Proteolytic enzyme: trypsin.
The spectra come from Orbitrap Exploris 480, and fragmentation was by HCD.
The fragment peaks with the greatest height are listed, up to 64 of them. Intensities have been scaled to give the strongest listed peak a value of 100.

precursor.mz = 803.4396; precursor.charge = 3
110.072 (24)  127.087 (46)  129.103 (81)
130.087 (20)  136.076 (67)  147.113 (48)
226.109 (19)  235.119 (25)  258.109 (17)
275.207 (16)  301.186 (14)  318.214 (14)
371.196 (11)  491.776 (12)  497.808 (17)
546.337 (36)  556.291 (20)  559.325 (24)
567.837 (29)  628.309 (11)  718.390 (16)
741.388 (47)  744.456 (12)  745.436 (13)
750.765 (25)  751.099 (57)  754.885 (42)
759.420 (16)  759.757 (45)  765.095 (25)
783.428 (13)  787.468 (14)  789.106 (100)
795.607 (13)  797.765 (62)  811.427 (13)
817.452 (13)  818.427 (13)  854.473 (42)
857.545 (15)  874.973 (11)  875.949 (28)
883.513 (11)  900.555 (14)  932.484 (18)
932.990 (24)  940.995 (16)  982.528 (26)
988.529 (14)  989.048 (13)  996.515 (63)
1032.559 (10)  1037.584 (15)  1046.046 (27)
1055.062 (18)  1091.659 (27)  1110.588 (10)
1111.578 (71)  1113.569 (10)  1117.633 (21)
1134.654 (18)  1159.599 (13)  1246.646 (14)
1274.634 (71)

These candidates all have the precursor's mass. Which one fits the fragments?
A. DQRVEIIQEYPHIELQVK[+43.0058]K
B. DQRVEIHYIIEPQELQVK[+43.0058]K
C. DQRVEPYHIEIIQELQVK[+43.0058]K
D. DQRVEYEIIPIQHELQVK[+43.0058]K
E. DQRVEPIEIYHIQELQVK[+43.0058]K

A fits best. How many b and y ions match? 21 for A, 11 for B, 9 for C, 9 for D and 9 for E.

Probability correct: 90%
Ions assigned: 110.072 imm H | 129.103 y(1)-H2O+ | 130.087 y(1)-NH3+ | 136.076 imm Y | 147.113 y(1)+ | 235.119 internal PH | 258.109 internal QE | 301.186 y(2)-NH3+ | 318.214 y(2)+ | 371.196 b(6)++ | 491.776 b(8)++ | 556.291 b(9)++ | 559.325 y(9)-NH3++ | 567.837 y(9)++ | 628.309 b(5)+ | 718.390 internal PHIELQ | 741.388 b(6)+ | 754.885 b(12)++ | 765.095 y(18)+++ | 787.468 y(6)+ | 797.765 p-NH3+++ | 811.427 b(13)++ | 854.473 b(7)+ | 875.949 b(14)++ | 883.513 y(7)-NH3+ | 900.555 y(7)+ | 932.484 b(15)++ | 932.990 b(15)++ M+1 | 982.528 b(8)+ | 996.515 b(16)++ | 1046.046 b(17)++ | 1111.578 b(9)+ | 1117.633 y(9)-NH3+ | 1134.654 y(9)+ | 1246.646 a(10)+ | 1274.634 b(10)+